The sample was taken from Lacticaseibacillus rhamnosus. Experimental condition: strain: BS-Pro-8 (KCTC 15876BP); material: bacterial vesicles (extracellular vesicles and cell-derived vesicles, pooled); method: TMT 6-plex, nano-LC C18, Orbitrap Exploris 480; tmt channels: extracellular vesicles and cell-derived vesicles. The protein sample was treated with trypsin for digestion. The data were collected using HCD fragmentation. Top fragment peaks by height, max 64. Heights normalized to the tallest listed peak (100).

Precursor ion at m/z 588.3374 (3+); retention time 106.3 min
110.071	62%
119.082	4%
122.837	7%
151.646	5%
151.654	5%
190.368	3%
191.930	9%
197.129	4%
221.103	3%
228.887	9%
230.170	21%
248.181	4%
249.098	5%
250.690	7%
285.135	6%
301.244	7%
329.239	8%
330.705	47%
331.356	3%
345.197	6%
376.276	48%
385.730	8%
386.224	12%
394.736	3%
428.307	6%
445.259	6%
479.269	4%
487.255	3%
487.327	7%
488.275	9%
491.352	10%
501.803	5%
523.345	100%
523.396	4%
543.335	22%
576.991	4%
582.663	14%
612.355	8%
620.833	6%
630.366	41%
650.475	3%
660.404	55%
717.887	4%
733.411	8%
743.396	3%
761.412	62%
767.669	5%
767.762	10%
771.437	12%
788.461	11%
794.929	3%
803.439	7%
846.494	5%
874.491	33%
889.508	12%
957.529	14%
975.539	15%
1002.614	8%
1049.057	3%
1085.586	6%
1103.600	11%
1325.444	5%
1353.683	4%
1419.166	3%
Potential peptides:
  [TMT6plex]-VVDSMLTQHFK[TMT6plex] (confidence 99%)
Chemical formula: C74[13C]8H133N17[15N]2O21S; Calculated monoisotopic mass: 1761.9853 Da; Error: +2.9 ppm; Intensity explained: 79%; Bond coverage: 10 of 10; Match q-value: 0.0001; Neutral mass: 1761.990 Da; Order taken from the database: none
What each peak is:
110.07  H immonium
230.17  intact tag
285.14  int. HF
301.24  a1+
329.24  b1+
330.71  y3++
376.28  y1+
386.22  y4-NH3++
394.74  y4++
428.31  b2+
445.26  y5++
501.80  y6++
523.35  y2+
543.34  b3+
582.66  p-NH3+++
612.36  b4-H2O+
620.83  b9++
630.37  b4+
660.40  y3+
717.89  y10++
733.41  a5+
743.40  b5-H2O+
761.41  b5+
771.44  y4-NH3+
788.46  y4+
846.49  a6+
874.49  b6+
889.51  y5+
957.53  b7-H2O+
975.54  b7+
1085.59  b8-H2O+
1103.60  b8+